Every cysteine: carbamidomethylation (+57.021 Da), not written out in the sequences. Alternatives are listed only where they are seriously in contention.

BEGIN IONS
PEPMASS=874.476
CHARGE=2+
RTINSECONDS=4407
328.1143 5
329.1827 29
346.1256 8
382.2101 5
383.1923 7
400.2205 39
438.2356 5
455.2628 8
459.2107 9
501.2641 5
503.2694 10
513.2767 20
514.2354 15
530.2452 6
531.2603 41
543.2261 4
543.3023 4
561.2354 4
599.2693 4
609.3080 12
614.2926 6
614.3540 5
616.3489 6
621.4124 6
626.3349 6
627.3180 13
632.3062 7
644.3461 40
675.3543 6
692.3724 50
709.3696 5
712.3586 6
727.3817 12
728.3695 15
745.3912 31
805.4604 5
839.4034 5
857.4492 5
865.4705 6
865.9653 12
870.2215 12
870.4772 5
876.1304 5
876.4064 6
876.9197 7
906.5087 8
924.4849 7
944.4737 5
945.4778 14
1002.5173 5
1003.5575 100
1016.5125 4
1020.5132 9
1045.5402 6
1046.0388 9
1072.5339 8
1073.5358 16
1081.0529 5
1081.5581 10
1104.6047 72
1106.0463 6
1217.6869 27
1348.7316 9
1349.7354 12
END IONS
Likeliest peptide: TNLAMLTPTLPGYTVR, uncertain, 50%; alternatively TNLAMLTPTIPGYTVR, uncertain, 50%
Measured neutral mass: 1746.937 Da
Peak annotations (best match):
mz,ion
1003.56,y9
1104.60,y10
692.37,y6
531.26,b5
644.35,b6
400.22,b4
745.39,b7
329.18,b3
1217.69,y11
728.37,b7-17
514.24,b5-17
627.32,b6-17
1349.74,y12 13C
865.97,p-17^2
727.38,b7-18
1348.73,y12
906.51,y8
383.19,b4-17
626.33,b6-18
675.35,y6-17
616.35,a6
865.47,p-18^2
805.46,y7
382.21,b4-18

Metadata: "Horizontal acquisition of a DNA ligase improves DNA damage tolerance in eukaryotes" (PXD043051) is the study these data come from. In terms of species, the sample is from Adineta vaga. The sample: material: whole animal soluble protein extract. Enzyme used for proteolysis: trypsin. Spectra from timsTOF Pro.